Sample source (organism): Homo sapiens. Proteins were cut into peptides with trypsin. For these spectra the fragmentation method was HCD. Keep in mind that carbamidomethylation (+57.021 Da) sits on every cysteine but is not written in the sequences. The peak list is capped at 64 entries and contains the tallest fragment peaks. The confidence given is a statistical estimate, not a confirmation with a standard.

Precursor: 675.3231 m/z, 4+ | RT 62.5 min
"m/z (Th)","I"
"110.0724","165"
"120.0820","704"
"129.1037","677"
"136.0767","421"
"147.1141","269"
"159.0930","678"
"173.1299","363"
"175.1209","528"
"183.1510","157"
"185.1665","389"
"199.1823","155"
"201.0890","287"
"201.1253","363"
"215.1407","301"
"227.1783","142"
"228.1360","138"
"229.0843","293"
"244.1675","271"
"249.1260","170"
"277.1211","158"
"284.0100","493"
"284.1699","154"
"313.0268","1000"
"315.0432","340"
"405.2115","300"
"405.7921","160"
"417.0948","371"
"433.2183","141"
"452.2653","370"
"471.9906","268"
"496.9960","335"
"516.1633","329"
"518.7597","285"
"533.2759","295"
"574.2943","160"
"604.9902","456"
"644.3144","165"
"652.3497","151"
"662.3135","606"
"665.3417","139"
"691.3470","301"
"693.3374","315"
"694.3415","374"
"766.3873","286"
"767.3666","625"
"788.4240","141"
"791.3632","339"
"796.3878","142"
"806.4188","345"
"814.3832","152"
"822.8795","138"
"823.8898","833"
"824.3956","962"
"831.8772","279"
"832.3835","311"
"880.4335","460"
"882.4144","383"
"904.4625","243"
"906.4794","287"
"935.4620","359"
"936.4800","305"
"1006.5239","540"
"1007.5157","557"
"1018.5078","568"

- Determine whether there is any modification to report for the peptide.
  No reportable modification.

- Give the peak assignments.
  imm. H = 110.0724 | y1 = 175.1209 | b2 = 228.1360 | y3 = 405.2115 | b9²⁺ = 518.7597 | y4 = 533.2759 | y5-H2O = 644.3144 | y5 = 662.3135 | a6 = 665.3417 | b6 = 693.3374 | y12²⁺ = 767.3666 | b7-H2O = 788.4240 | y6 = 791.3632 | b7 = 806.4188 | y13-H2O²⁺ = 822.8795 | y20³⁺ = 824.3956 | y13²⁺ = 831.8772 | b14-NH3²⁺ = 832.3835 | y14²⁺ = 882.4144 | b8 = 935.4620 | b9-H2O = 1018.5078

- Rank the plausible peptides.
  LNQHAELETEEEEKNLEEQTER
Estimated confidence: almost certain
Runners-up: none